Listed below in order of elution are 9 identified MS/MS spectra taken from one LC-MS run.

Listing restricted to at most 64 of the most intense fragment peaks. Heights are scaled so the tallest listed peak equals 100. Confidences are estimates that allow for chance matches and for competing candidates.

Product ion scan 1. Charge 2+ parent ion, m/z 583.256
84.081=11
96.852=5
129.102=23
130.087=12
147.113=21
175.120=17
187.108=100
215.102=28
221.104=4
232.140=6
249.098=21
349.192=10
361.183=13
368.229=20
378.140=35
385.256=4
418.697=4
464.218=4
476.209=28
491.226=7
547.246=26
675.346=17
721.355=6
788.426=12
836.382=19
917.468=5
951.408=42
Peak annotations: 187.108 [a2], 951.408 [y8], 476.209 [y8++], 215.102 [b2], 129.102 [y1-H2O], 147.113 [y1], 836.382 [y7], 361.183 [y6++], 130.087 [y1-NH3], 84.081 [immonium K-NH3], 349.192 [y3], 721.355 [y6], 464.218 [y4], 418.697 [y7++]
Suggested sequence: DVDDEKDAMK
Assignment confidence: 99%
Modified residues: none
Calculated mass: 1164.4969 Da
Cleavages seen: 6 of 9
Order taken from the database: D1-V2, E5-K6, A8-M9

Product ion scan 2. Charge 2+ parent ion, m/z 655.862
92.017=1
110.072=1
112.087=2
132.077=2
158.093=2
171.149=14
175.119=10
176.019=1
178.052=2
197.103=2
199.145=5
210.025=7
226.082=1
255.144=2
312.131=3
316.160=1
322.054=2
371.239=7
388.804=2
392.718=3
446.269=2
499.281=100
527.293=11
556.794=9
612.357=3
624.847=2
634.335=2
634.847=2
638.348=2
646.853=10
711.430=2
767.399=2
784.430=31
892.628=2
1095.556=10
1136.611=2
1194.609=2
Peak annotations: 499.281 [y10++], 784.430 [y8], 171.149 [a2], 527.293 [b5], 175.119 [y1], 1095.556 [y11-NH3], 646.853 [precursor-H2O++], 556.794 [y11++], 199.145 [b2], 392.718 [y8++], 1136.611 [b12], 112.087 [immonium R-NH3], 446.269 [y4], 767.399 [y8-NH3], 1194.609 [y12-NH3], 158.093 [y1-NH3], 316.160 [y3-NH3]
Suggested sequence: VVDGRPGPSLGTR
Assignment confidence: 90%
Modified residues: none
Calculated mass: 1309.7102 Da
Cleavages seen: 5 of 12
Order taken from the database: G4-R5, P6-S9, L10-T12

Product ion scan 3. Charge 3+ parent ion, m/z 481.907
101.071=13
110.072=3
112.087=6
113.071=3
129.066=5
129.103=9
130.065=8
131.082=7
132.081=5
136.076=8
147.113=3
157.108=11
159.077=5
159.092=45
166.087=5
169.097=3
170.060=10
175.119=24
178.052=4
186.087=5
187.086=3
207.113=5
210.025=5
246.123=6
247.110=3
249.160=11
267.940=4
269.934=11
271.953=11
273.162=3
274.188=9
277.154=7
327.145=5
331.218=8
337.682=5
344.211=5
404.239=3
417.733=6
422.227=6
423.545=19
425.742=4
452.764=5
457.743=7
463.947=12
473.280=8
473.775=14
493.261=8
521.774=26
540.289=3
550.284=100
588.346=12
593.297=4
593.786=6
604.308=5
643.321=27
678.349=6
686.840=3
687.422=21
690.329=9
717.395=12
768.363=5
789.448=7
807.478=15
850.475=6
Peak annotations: 550.284 [y12++], 159.092 [immonium W], 643.321 [y13++], 521.774 [y11++], 175.119 [y1], 101.071 [internal GA-CO], 157.108 [y1-H2O], 493.261 [y10++], 331.218 [y2], 131.082 [a2], 457.743 [y9++], 422.227 [y8++], 112.087 [immonium R-NH3], 129.066 [internal GA], 327.145 [b3-H2O], 186.087 [internal GGA], 159.077 [b2], 686.840 [y14++], 169.097 [internal AP], 540.289 [y4-NH3]
Suggested sequence: ASWGGAAGSAAPERR
Assignment confidence: 99%
Modified residues: none
Calculated mass: 1442.7015 Da
Cleavages seen: 9 of 14
Order taken from the database: G8-E13

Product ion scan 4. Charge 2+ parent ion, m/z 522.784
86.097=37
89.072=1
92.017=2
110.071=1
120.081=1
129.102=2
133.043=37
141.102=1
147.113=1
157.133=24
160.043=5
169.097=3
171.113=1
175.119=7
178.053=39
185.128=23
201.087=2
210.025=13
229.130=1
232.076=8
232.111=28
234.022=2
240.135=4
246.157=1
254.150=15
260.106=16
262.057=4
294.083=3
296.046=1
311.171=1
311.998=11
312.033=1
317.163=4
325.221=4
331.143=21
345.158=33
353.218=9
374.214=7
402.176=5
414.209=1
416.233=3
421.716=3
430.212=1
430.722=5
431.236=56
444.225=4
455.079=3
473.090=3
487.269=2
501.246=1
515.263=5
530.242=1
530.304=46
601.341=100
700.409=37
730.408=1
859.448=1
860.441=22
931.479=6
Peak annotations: 601.341 [y7], 431.236 [y5], 530.304 [y6], 133.043 [immonium C(cam)], 86.097 [immonium L/I], 700.409 [y8], 345.158 [b3], 232.111 [internal C[+57.0215]V-CO], 157.133 [a2], 185.128 [b2], 860.441 [y9], 331.143 [internal AC[+57.0215]V], 260.106 [internal C[+57.0215]V], 232.076 [internal AC[+57.0215]], 175.119 [y1], 374.214 [y4], 931.479 [y10], 430.722 [y9++], 515.263 [b5], 317.163 [a3], 444.225 [b4], 416.233 [a4], 487.269 [a5], 414.209 [y5-NH3], 229.130 [y2-NH3], 430.212 [internal C[+57.0215]VAV], 246.157 [y2], 171.113 [internal VA]
Suggested sequence: LAC[+57.0215]VAVGGAAR
Assignment confidence: 99%
Modified residues: carbamidomethylation on C3
Calculated mass: 1043.5546 Da
Cleavages seen: 9 of 10
Order taken from the database: G8-A9

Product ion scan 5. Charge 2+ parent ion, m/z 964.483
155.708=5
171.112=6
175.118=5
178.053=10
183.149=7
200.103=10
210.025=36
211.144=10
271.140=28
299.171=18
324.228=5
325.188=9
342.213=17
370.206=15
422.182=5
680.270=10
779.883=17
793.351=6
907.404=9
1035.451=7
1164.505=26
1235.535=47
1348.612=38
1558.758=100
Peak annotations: 1558.758 [y13], 1235.535 [y10], 1348.612 [y11], 271.140 [internal AAGA], 1164.505 [y9], 299.171 [b4], 779.883 [y13++], 342.213 [a5], 370.206 [b5], 200.103 [internal AAG], 680.270 [y5], 211.144 [internal PI], 907.404 [y7], 1035.451 [y8], 183.149 [internal PI-CO], 171.112 [b2], 793.351 [y6], 324.228 [internal PIL], 422.182 [y3], 175.118 [y1]
Suggested sequence: VAAGAPILAEQNIEESC[+57.0215]R
Assignment confidence: 99%
Modified residues: carbamidomethylation on C17
Calculated mass: 1926.9469 Da
Cleavages seen: 12 of 17
Order taken from the database: V1-A2, A3-G4, P6-I7, S16-C17

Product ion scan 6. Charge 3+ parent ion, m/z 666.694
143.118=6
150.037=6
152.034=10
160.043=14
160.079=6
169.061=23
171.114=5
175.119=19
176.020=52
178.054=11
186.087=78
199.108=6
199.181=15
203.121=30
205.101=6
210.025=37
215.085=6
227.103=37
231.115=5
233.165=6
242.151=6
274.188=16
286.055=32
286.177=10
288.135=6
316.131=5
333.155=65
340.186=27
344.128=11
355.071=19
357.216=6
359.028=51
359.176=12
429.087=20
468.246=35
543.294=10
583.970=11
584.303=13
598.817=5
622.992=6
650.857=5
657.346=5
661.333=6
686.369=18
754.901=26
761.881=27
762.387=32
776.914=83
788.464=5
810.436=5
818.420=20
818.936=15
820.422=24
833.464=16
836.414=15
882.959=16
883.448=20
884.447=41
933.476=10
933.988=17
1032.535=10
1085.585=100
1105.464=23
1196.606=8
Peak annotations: 1085.585 [y10], 776.914 [y14++], 186.087 [b2], 333.155 [b3], 468.246 [internal PELQ], 340.186 [internal LPE], 169.061 [b2-NH3], 833.464 [y15++], 543.294 [b5], 1196.606 [y11-NH3], 357.216 [y3-H2O], 598.817 [y11-NH3++], 316.131 [b3-NH3]
Suggested sequence: GQFLPELQPEAGEKVVEK
Assignment confidence: 90%
Modified residues: none
Calculated mass: 1997.0470 Da
Cleavages seen: 5 of 17
Order taken from the database: G1-Q2, E6-Q8, P9-K18

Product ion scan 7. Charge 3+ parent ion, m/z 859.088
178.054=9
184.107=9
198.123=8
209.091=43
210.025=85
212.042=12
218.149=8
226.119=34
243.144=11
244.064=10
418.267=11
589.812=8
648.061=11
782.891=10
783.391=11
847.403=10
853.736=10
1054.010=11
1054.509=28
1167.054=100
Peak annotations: 1167.054 [y20++], 226.119 [b2-NH3], 1054.509 [y18++ isotope], 243.144 [b2], 418.267 [y4], 1054.010 [y18++], 783.391 [y14++ isotope], 847.403 [y15++], 782.891 [y14++], 218.149 [y2]
Suggested sequence: NKPEWNLEPSRPYTSNEDSIAK
Assignment confidence: 90%
Modified residues: none
Calculated mass: 2574.2350 Da
Cleavages seen: 6 of 21
Order taken from the database: N1-K2, P3-E4, W5-L7, P9-D18, S19-I20, A21-K22

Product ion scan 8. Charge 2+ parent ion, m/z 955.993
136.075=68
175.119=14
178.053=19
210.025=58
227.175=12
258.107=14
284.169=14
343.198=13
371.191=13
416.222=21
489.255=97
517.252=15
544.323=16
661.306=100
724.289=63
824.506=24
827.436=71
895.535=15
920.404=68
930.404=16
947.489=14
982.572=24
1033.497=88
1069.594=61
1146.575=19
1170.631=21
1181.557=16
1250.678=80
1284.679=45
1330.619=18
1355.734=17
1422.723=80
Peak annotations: 661.306 [y6], 489.255 [y4], 1250.678 [b12], 1422.723 [b14], 827.436 [y15++], 930.404 [y9], 258.107 [b3], 175.119 [y1], 371.191 [b4], 343.198 [a4], 227.175 [internal LL]
Suggested sequence: AADLLVERLPGDGDWAGR
Assignment confidence: 90%
Modified residues: none
Calculated mass: 1909.9646 Da
Cleavages seen: 6 of 17
Order taken from the database: A1-D3, L5-L9, P10-D12, G13-D14, W15-G17
Likely also present: DAEAHEAPVILDSYANTSSAGSVIALHK/3 at m/z 956.15, with 284.169 [y2], 724.289 [b7], 895.535 [y9], 920.404 [b9], 982.572 [y10], 1033.497 [b10], 1069.594 [y11], 1146.575 [b11], 1284.679 [y13]

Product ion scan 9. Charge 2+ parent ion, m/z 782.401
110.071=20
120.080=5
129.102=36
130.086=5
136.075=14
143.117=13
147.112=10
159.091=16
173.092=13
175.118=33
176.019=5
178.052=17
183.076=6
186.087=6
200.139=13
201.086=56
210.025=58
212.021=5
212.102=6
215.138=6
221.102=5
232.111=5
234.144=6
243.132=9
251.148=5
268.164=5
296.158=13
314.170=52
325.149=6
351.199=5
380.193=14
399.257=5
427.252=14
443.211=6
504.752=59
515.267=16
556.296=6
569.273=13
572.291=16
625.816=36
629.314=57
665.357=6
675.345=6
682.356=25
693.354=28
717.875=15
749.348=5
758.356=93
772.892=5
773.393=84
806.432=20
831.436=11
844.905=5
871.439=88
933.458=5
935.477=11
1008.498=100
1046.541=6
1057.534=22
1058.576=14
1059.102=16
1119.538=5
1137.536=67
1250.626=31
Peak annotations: 1008.498 [y9], 758.356 [y7], 871.439 [y8], 773.393 [precursor-H2O++], 1137.536 [y10], 504.752 [y9++], 629.314 [y6], 201.086 [b2], 314.170 [b3], 625.816 [y11++], 175.118 [y1], 1250.626 [y11], 693.354 [b6], 682.356 [y12++], 806.432 [b7], 110.071 [immonium H], 515.267 [y4], 572.291 [y5], 159.091 [immonium W], 717.875 [y13++], 427.252 [b4], 380.193 [internal LEH], 296.158 [b3-H2O], 173.092 [a2], 569.273 [y10++], 935.477 [b8], 243.132 [internal LE], 665.357 [a6], 183.076 [b2-H2O], 675.345 [b6-H2O], 556.296 [b5], 212.102 [internal GGP], 215.138 [internal LE-CO], 1119.538 [y10-H2O], 251.148 [internal HL], 399.257 [a4]
Suggested sequence: EALLEHLEGGPGWR
Assignment confidence: 99%
Modified residues: none
Calculated mass: 1562.7841 Da
Cleavages seen: 11 of 13
Order taken from the database: P11-W13

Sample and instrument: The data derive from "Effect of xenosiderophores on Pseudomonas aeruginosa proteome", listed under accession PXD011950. Organism: Pseudomonas aeruginosa PAO1. The sample: strain: PAO1; material: cell lysate; medium: iron-starvation medium. The protease here was trypsin. The data come from Q Exactive.